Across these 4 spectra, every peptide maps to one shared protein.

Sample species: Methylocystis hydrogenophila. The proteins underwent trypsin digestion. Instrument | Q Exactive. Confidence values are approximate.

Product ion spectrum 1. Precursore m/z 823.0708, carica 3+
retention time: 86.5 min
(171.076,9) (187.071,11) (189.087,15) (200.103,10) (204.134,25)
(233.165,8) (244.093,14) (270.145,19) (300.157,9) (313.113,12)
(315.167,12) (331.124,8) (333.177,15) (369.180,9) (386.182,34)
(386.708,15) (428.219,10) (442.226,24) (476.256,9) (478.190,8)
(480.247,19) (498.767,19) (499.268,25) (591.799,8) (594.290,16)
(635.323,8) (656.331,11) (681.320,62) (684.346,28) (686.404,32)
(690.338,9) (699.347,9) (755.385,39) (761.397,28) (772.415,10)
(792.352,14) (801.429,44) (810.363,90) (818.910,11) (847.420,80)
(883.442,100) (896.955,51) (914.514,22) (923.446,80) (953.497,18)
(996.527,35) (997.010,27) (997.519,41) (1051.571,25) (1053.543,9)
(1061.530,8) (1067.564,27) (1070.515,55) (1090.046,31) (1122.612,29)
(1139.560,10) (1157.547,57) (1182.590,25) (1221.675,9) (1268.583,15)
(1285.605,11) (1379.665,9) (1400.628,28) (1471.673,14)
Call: TFHIGGAAQLADQSFIESNFEGK
Estimated probability: 99%
Marked peaks: y2 = 204.134; y3 = 333.177; y4 = 480.247; y5 = 594.290; y6 = 681.320; y7 = 810.363; y8 = 923.446; y9 = 1070.515; y10 = 1157.547; y11 = 1285.605; y12 = 1400.628; y13 = 1471.673; b3 = 386.182; b4 = 499.268; b7 = 684.346; b8 = 755.385; b9 = 883.442; b9++ = 442.226; b10 = 996.527; b10++ = 498.767; b11 = 1067.564; b12 = 1182.590; b12++ = 591.799; b14++ = 699.347; y3-H2O = 315.167; y7-H2O = 792.352; y11-NH3 = 1268.583; b14-H2O = 1379.665; b14-H2O++ = 690.338; internal-AD = 187.071; internal-AQ = 200.103; internal-DQ = 244.093; internal-LAD = 300.157; internal-DQS-H2O = 313.113; internal-DQS = 331.124; internal-DQSF = 478.190

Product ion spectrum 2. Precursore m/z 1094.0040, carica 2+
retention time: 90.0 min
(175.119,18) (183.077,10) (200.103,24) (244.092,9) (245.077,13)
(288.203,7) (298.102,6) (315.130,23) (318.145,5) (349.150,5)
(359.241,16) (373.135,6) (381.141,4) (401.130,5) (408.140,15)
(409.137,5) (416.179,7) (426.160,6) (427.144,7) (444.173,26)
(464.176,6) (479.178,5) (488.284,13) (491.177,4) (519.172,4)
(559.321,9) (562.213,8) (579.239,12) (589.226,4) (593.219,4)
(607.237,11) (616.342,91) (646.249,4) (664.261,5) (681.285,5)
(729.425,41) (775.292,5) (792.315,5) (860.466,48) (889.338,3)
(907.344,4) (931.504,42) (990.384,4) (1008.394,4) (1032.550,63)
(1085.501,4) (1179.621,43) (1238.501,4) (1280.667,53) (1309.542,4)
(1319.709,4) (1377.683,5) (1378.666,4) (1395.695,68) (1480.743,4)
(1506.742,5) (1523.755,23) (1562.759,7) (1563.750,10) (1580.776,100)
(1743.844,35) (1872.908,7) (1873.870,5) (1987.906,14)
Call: AQDEYGQDTFTAMIGAEAIR
Estimated probability: 99%
Marked peaks: y1 = 175.119; y2 = 288.203; y3 = 359.241; y4 = 488.284; y5 = 559.321; y6 = 616.342; y7 = 729.425; y8 = 860.466; y9 = 931.504; y10 = 1032.550; y11 = 1179.621; y12 = 1280.667; y13 = 1395.695; y14 = 1523.755; y15 = 1580.776; y16 = 1743.844; y18 = 1987.906; b2 = 200.103; b3 = 315.130; b4 = 444.173; b5 = 607.237; b6 = 664.261; b7 = 792.315; b8 = 907.344; b9 = 1008.394; y13-H2O = 1377.683; y13-NH3 = 1378.666; y15-H2O = 1562.759; y15-NH3 = 1563.750; b2-NH3 = 183.077; b3-NH3 = 298.102; b4-H2O = 426.160; b4-NH3 = 427.144; b5-H2O = 589.226; b6-H2O = 646.249; b7-NH3 = 775.292; b8-H2O = 889.338; b9-H2O = 990.384; b11-H2O = 1238.501; b12-H2O = 1309.542; a4 = 416.179; a5 = 579.239; precursor-NH3++ = 1085.501; internal-QD = 244.092; internal-DE = 245.077; internal-YGQ = 349.150; internal-QDE = 373.135; internal-DEY = 408.140; internal-YGQD = 464.176

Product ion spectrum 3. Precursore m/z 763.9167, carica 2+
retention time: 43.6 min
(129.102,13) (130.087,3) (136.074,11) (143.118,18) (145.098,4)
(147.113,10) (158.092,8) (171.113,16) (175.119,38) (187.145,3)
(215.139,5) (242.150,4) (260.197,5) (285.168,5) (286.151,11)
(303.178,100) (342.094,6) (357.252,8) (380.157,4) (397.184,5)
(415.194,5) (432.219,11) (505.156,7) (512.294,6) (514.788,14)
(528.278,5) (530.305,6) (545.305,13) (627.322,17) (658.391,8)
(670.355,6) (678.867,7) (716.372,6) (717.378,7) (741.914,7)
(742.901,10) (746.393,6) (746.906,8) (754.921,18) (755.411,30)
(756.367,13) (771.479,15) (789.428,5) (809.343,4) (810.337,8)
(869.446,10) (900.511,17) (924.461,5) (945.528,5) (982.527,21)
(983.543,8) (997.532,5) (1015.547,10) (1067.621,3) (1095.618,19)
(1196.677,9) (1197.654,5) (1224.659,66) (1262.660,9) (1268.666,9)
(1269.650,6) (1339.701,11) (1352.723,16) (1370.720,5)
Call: AVAGGRDELIIEQR
Estimated probability: 99%
Marked peaks: y1 = 175.119; y2 = 303.178; y3 = 432.219; y4 = 545.305; y5 = 658.391; y6 = 771.479; y7 = 900.511; y8 = 1015.547; y12++ = 678.867; b2 = 171.113; b3 = 242.150; b6 = 512.294; b7 = 627.322; b8 = 756.367; b9 = 869.446; b10 = 982.527; b11 = 1095.618; b12 = 1224.659; b13 = 1352.723; y1-NH3 = 158.092; y2-H2O = 285.168; y2-NH3 = 286.151; y3-NH3 = 415.194; y4-NH3 = 528.278; y8-H2O = 997.532; y11-NH3 = 1268.666; y12-NH3 = 1339.701; y12-NH3++ = 670.355; a2 = 143.118; a11 = 1067.621; precursor-H2O++ = 754.921; precursor-NH3++ = 755.411

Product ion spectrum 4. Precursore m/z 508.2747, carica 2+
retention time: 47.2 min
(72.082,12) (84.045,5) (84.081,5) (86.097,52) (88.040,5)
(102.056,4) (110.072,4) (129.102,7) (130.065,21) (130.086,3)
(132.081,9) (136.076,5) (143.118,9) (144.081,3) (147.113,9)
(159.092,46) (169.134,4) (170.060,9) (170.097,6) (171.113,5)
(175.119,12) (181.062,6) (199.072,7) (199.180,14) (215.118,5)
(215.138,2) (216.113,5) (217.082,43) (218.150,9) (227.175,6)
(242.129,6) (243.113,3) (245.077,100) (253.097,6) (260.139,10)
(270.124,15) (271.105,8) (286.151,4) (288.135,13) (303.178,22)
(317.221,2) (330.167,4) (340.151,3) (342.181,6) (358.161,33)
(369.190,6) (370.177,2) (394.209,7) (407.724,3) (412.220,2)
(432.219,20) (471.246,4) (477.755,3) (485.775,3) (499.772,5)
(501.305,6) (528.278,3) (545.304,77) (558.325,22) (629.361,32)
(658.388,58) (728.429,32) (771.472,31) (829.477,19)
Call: DELIIEQR
Estimated probability: 99%
Marked peaks: y1 = 175.119; y2 = 303.178; y3 = 432.219; y4 = 545.304; y5 = 658.388; y6 = 771.472; b2 = 245.077; b3 = 358.161; b4 = 471.246; y2-NH3 = 286.151; y4-NH3 = 528.278; b3-H2O = 340.151; a1 = 88.040; a2 = 217.082; a3 = 330.167; internal-LI-CO = 199.180; internal-LI = 227.175; imm. E-H2O = 84.045; imm. L/I = 86.097; imm. E = 102.056

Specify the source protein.
DNA-directed RNA polymerase subunit beta' (rpoC, A0A3G8M113, Methylocystis rosea).

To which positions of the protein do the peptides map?
AQDEYGQDTFTAMIGAEAIR (170-189), TFHIGGAAQLADQSFIESNFEGK (931-953), AVAGGRDELIIEQR (1365-1378), DELIIEQR (1371-1378).

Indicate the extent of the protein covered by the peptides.
4% coverage, from 57 of 1393 residues.